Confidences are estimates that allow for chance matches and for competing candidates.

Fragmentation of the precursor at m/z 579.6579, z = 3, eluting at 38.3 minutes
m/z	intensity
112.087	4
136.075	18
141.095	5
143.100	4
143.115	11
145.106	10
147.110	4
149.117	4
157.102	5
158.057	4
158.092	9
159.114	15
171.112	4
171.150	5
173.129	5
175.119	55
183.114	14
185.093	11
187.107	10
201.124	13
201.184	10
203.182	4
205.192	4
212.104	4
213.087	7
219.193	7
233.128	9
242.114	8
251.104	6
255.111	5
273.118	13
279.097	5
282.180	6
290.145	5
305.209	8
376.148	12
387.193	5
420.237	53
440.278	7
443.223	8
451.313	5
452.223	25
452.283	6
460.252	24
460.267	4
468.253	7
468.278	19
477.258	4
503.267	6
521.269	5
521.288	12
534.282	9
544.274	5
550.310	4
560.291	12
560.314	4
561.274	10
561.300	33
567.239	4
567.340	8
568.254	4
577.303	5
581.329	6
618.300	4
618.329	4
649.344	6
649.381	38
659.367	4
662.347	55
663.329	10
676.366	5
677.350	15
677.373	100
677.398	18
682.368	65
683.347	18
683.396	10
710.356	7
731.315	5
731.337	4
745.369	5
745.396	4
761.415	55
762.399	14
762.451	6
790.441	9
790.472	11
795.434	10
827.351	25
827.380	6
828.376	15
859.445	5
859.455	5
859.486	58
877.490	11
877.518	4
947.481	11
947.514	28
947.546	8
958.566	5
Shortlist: {"(itraq8)-DTGVISVVTTGLDR": "confident"}
Modified residues: an iTRAQ 8-plex tag on the N-terminus
Elemental formula: C67[13C]7H129N20[15N]O26
Calculated monoisotopic mass: 1735.9623 Da
Error: -6.0 ppm
Precursor neutral mass: 1735.952 Da
Fragment assignments: 112.09 = imm. R-NH3; 158.09 = y1-NH3; 159.11 = internal SV-CO; 171.11 = internal GL; 173.13 = internal IS-CO; 175.12 = y1; 183.11 = internal IS-H2O; 187.11 = internal SV; 201.12 = internal IS; 273.12 = y2-NH3; 290.15 = y2; 420.24 = b1; 443.22 = y4-NH3; 460.25 = y4; 521.29 = b2; 544.27 = y5-NH3; 550.31 = a3; 561.30 = y5; 649.38 = a4; 659.37 = y13++; 662.35 = y6; 677.37 = b4; 761.42 = y7; 859.49 = b6-H2O; 877.49 = b6; 947.51 = y9

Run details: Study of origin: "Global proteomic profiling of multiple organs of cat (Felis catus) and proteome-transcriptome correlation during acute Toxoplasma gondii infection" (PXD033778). Sample species: Felis catus. Sample details: time: 7 days post-infection. Protease used: trypsin. The mass spectrometer was TripleTOF 5600.